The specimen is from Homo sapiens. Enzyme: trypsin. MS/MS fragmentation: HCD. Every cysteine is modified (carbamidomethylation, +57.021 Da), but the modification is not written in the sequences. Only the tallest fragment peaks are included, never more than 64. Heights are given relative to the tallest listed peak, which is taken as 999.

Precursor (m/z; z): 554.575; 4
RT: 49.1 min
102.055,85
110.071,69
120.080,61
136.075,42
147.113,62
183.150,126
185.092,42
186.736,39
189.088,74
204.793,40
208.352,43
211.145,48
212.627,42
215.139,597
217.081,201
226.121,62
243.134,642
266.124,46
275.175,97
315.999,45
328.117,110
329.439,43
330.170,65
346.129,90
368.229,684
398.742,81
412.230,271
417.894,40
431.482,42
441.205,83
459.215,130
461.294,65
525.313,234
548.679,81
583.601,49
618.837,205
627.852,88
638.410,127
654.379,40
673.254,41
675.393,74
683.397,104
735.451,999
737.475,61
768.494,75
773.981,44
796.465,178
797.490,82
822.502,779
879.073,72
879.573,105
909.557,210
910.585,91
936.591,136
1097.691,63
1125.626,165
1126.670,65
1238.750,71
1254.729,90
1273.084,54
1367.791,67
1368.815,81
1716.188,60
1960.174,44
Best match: IETDLPQIRSTLIPILHQK (secure)
Protein match: Sister chromatid cohesion protein PDS5 homolog A (PDS5A, Q29RF7); Residues: 709-727; Taxon: Homo sapiens; Residues whose order the peaks leave open: I1-E2, T3-D4, Q7-I13
Explained peaks: y6 at 735.451, y14++ at 822.502, y6++ at 368.229, b2 at 243.134, a2 at 215.139, y3 at 412.230, y4 at 525.313, b11-H2O++ at 618.837, TD internal at 217.081, b4 at 459.215, y5 at 638.410, LP-CO internal at 183.150, y2 at 275.175, imm(E) at 102.055, b4-H2O at 441.205, y14+++ at 548.679, ST internal at 189.088, imm(H) at 110.071, y1 at 147.113, PQ internal at 226.121, LP internal at 211.145, HQ internal at 266.124, y13++ at 773.981